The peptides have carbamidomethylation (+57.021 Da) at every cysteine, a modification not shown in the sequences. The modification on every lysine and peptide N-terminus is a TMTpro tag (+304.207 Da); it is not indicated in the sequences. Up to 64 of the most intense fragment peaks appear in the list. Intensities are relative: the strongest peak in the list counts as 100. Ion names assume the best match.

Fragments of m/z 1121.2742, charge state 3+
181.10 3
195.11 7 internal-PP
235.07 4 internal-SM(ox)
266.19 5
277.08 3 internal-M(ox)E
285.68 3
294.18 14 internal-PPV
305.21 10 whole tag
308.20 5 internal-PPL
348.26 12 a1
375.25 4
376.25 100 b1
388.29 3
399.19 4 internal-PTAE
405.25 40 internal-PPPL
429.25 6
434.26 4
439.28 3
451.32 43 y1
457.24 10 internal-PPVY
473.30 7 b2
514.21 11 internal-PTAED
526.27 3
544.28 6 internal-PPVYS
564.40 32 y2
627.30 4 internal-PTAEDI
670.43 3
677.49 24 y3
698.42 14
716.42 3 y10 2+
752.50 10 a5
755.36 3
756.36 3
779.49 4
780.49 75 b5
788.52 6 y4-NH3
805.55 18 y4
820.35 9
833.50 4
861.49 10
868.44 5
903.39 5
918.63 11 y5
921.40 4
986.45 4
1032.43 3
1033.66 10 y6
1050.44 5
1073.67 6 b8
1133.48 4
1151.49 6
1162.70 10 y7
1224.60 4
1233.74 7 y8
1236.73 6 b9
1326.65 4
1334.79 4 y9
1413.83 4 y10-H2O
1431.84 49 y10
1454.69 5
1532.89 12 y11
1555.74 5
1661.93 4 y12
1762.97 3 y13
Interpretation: APPPLPPVYSM(ox)ETETPTAEDIQLLK
Estimated probability: 0.99
PTMs: oxidation on M11
Calculated monoisotopic mass: 3360.8024 Da
Intensity explained: 81%
Bond coverage: 18 of 24
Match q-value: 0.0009
Taxon: Mus musculus
Stretches of unproven order: P3-L5, P6-V8, S10-E12

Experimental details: The sample was obtained from Mus musculus. Sample conditions: extract: streptavidin-enriched biotinylated proteins; fraction: fraction 7. The digesting enzyme was trypsin. Fragmented using HCD.